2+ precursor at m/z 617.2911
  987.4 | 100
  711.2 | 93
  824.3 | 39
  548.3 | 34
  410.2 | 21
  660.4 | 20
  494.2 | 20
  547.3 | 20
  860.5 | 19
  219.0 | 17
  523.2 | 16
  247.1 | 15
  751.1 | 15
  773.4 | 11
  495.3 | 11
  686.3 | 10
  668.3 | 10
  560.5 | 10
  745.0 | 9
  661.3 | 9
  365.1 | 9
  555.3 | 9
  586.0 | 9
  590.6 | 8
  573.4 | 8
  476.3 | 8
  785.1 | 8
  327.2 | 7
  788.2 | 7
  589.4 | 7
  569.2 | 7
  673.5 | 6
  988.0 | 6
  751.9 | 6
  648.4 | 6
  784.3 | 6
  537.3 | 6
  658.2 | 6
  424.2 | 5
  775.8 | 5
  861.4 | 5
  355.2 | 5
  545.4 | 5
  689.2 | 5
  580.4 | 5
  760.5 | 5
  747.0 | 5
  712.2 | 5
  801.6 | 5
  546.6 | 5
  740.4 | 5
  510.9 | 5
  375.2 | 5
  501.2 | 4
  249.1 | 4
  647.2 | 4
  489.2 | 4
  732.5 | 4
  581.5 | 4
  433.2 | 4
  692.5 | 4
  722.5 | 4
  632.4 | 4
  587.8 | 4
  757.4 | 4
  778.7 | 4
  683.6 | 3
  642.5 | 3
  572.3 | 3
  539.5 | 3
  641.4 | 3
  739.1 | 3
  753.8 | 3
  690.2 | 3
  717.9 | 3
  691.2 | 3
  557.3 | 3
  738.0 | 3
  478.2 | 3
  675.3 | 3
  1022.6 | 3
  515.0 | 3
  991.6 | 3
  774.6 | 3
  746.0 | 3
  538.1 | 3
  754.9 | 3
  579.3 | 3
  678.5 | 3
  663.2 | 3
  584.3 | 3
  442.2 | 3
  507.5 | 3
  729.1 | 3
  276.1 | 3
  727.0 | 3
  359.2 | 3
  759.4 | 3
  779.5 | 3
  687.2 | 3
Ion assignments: 433.2 -> y(3) +T[Formyl]ER, 548.3 -> y(4) +D, 711.2 -> y(5) +Y, 824.3 -> y(6) +L, 987.4 -> y(7) +Y, 494.2 -> y(7)^2, 247.1 -> b(2) +FV, 410.2 -> b(3) +Y, 523.2 -> b(4) +L, 686.3 -> b(5) +Y, 668.3 -> b(5)-H2O, 219.0 -> a(2), 687.2 -> b(5) 13C, 712.2 -> y(5) 13C
Peptide candidates:
1. FVYLYDT[Formyl]ER (0.85)
2. other (0.15)
Calculated monoisotopic mass: 1232.5714 Da
Error: -3.0 ppm
Matched intensity: 45%
Bond coverage: 5 of 8
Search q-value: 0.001
Neutral mass: 1232.568 Da

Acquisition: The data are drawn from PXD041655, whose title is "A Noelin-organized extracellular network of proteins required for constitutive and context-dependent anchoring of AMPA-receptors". Species in the dataset: Mus musculus and Rattus norvegicus. Protease: trypsin. Note that fragmentation was by CID. MS2 resolution: low (0.5 m/z tolerance).